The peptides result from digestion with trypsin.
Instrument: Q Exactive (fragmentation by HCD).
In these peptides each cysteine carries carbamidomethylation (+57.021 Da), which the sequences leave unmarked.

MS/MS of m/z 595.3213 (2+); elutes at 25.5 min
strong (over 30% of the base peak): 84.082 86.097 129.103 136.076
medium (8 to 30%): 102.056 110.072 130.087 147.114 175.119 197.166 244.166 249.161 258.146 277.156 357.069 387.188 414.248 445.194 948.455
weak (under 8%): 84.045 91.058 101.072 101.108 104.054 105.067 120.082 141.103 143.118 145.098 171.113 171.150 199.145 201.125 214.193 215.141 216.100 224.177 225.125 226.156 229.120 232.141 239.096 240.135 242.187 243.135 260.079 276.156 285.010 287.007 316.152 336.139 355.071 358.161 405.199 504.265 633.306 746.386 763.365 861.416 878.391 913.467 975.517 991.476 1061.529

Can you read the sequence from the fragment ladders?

Precursor m/z 595.3213 at 2+ works out to 1188.628 Da neutral mass.

For the y series, read from the C-terminus and start from water plus a proton (19.018):
y1 147.114: +128.096 = K
y2 276.156: +129.042 = E
y3 405.199: +129.043 = E
y4 504.265: +99.066 = V
y5 633.306: +129.041 = E
y6 746.386: +113.080 = L/I
y7 861.416: +115.030 = D
y8 948.455: +87.039 = S
y9 1061.529: +113.074 = L/I
Intact peptide (MH+) less the final y ion: 128.11 = K

Calculated mass 1188.624 Da; matched peptide KISDIEVEEK. The ladders do not distinguish L from I.

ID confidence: 99%
Fragment annotation: {"y1": 147.11, "y2": 276.16, "y3": 405.20, "y4": 504.27, "y5": 633.31, "y6": 746.39, "y7": 861.42, "y8": 948.46, "y9": 1061.53, "b2": 242.19, "y1-H2O": 129.10, "y1-NH3": 130.09, "y2-H2O": 258.15, "y3-H2O": 387.19, "b2-H2O": 224.18, "a1": 101.11, "a2": 214.19, "ISD internal": 316.15, "DIE internal": 358.16, "SDIE internal": 445.19, "imm(E-H2O)": 84.05, "imm(K-NH3)": 84.08, "imm(L/I)": 86.10, "imm(E)": 102.06}